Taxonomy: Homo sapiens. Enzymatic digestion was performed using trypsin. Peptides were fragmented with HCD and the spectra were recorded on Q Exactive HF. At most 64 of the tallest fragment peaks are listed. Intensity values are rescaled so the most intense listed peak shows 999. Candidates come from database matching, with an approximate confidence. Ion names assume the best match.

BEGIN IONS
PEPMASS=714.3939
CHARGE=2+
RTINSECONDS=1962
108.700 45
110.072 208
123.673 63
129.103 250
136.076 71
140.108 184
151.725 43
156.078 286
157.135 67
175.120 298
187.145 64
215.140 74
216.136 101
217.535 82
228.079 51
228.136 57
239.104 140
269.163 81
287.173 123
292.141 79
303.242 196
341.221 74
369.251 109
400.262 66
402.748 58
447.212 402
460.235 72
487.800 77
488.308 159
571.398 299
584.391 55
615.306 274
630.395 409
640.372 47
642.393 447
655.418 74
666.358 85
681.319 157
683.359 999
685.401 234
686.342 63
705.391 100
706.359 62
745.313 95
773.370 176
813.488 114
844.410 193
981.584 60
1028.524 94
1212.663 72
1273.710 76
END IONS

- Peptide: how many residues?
  Residue count: 14.

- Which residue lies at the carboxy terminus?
  Histidine [H].

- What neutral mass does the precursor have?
  M = (m/z − 1.00728) × 2 = 1426.773 Da.

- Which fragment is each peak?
  110.07: imm. H, 156.08: y1, 216.14: b2, 269.16: b3-H2O, 287.17: b3, 292.14: internal PGH, 369.25: internal ALK[+56.0262], 400.26: b4, 447.21: y4, 460.24: internal PAPGH, 615.31: y6, 655.42: b6, 686.34: y7, 705.39: p-H2O++, 773.37: y8, 813.49: b8, 844.41: y9, 981.58: b10, 1028.52: y10, 1212.66: y12

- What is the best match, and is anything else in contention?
  #1 SKALK[+56.0262]ASAPAPGHH (strong, 90%)

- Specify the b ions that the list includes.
  b2, b3, b4, b6, b8 and b10.

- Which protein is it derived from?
  ATP synthase F(0) complex subunit j, mitochondrial (ATP5MJ, P56378), residues 45 to 58.